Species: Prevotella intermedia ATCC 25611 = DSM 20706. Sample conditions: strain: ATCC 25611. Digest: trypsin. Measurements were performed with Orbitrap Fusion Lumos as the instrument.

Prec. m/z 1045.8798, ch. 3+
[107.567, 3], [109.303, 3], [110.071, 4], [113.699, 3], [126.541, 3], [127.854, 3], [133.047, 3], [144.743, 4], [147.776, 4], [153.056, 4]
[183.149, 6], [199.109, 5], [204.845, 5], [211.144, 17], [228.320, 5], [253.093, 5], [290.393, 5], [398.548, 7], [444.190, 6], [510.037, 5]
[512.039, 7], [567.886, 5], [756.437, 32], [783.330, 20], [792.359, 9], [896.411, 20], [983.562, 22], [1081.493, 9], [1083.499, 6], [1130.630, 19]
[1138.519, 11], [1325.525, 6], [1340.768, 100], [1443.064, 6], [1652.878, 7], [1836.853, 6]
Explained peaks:
110.07 Imm-H
183.15 int PL-CO
211.14 int PL
253.09 b2
756.44 y8
783.33 b7
792.36 b15++
896.41 b8
983.56 y11
1081.49 b10
1130.63 y12
1138.52 b11
1340.77 y14
Suggested sequence: HDSNSELIGQGLANM(ox)LVPLFGGIPATGAIAR
Estimated probability: 0.90
Could also be: none close
Monoisotopic mass: 3134.6183 Da; Precursor error: -0.2 ppm; Intensity explained: 71%; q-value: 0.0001